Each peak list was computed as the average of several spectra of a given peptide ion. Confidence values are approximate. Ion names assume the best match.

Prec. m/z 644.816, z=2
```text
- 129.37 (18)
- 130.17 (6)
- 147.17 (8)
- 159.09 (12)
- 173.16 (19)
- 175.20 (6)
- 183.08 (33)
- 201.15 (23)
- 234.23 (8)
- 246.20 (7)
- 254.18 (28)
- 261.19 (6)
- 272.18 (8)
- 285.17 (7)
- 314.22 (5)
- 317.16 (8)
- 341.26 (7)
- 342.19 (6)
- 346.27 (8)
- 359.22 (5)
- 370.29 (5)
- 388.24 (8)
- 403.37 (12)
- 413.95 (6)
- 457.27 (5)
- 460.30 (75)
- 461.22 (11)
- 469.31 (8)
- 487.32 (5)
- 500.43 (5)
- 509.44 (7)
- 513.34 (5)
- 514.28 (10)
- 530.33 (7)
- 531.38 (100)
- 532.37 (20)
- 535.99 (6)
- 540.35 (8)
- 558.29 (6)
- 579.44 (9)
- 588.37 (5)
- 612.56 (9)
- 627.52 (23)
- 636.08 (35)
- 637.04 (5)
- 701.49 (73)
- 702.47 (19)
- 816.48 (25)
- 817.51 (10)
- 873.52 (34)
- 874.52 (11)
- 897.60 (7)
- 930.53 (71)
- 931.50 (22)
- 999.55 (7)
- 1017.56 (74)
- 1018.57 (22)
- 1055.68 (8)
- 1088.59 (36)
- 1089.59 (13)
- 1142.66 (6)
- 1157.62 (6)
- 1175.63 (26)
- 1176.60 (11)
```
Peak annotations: 173.16 is a2, 175.20 is y1, 183.08 is b2-H2O, 201.15 is b2, 254.18 is b3-H2O, 272.18 is b3 or y3-NH3, 341.26 is b4-H2O, 346.27 is y4, 359.22 is b4, 388.24 is a5, 403.37 is y5, 460.30 is y6, 461.22 is y6 isotope, 509.44 is y13 2+, 513.34 is y7-H2O, 514.28 is y7-NH3, 531.38 is y7, 532.37 is y7 isotope, 579.44 is y15-H2O 2+, 588.37 is b7, 636.08 is precursor-H2O 2+, 701.49 is y9, 702.47 is y9 isotope, 816.48 is y10, 817.51 is y10 isotope, 873.52 is y11, 874.52 is y11 isotope, 930.53 is y12, 931.50 is y12 isotope, 999.55 is y13-H2O, 1017.56 is y13, 1018.57 is y13 isotope, 1088.59 is y14, 1089.59 is y14 isotope, 1157.62 is y15-H2O, 1175.63 is y15, 1176.60 is y15 isotope
Sequences that fit:
1. ISASGGDGLAGGGGGR - 0.99
Mods: none | Molecular formula: C50H85N19O21 | Theoretical neutral mass: 1287.6167 Da | Matched intensity: 81% | Residues the ladder does not order: G8-L9

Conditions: Taxonomy: Zea mays. The data were collected using HCD fragmentation. Fragment m/z values are accurate only to about 0.5.